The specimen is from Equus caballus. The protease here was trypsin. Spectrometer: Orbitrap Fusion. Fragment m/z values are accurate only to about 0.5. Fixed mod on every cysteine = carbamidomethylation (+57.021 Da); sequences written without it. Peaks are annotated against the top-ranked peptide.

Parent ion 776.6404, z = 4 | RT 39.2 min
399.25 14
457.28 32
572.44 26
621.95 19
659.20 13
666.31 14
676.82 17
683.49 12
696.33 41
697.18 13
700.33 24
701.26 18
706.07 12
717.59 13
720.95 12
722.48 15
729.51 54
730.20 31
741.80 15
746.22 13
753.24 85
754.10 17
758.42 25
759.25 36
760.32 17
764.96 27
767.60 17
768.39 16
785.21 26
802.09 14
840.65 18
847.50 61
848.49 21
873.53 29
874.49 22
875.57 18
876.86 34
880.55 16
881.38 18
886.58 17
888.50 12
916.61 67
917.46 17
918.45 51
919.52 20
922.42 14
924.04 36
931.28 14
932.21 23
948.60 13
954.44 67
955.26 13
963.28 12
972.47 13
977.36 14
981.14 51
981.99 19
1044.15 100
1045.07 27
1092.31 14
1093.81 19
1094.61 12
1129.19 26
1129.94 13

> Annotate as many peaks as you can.
y6 = 700.33, y7 +F = 847.50, y8 +A = 918.45, y18^2 = 981.14, y20^3 +QV = 730.20, y21^3 +S = 759.25, b10^2 = 572.44, b11^2 +V = 621.95, b13^2 +NS = 722.48, b19^2 = 1044.15, b19^3 = 696.33, b20^2 +V = 1093.81, b20^3 = 729.51, b26^3 = 954.44, b25^3 or b8 = 916.61, b21^2 or y21-H2O^2 = 1129.19, y7 13C = 848.49, y8 13C = 919.52

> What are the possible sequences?
FAHCVITSQVVNSADEAKEVAFDVEIPK, firm, 99%

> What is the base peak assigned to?
m/z: 1044.15 | Ion: b19^2 | Description: the first 19 residues (FAHCVITSQVVNSADEAKE), charge 2+

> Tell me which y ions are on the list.
y6, y7, y8, y18, y20 and y21.

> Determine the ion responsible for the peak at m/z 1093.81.
Ion: b20^2. m/z: 1093.81. Corresponds to the first 20 residues (FAHCVITSQVVNSADEAKEV), charge 2+.